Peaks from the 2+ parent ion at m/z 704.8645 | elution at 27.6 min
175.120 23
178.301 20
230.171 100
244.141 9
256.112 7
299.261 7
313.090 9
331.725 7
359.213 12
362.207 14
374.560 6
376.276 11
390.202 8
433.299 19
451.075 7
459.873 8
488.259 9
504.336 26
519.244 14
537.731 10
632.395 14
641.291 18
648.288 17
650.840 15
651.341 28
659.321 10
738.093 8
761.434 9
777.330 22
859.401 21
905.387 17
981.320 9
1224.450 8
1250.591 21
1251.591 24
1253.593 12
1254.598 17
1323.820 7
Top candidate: (tmt)-C(cam)EEEQAGK(tmt)
Confidence: 99%
Chemical formula: C52[13C]8H99N13[15N]2O21S
Error: +5.3 ppm
Cleavages seen: 7 of 7
From protein: Ras-specific guanine nucleotide-releasing factor 2 (Rasgrf2, P70392)
Residues: 115-122
Order not shown by the fragments: none
Identified fragments: 376.276 = y1; 433.299 = y2; 504.336 = y3; 632.395 = y4; 761.434 = y5; 390.202 = b1; 519.244 = b2; 648.288 = b3; 777.330 = b4; 905.387 = b5; 362.207 = a1; 230.171 = tag ion

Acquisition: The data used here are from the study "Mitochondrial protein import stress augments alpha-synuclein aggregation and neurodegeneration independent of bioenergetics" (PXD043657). The biological source of the sample is Mus musculus. Sample details: material: spinal cord, Triton X-100 insoluble fraction; extract: 0.5% Triton X-100 insoluble fraction. Enzyme used for proteolysis: trypsin. The experiment used Orbitrap Fusion Lumos as its mass spectrometer.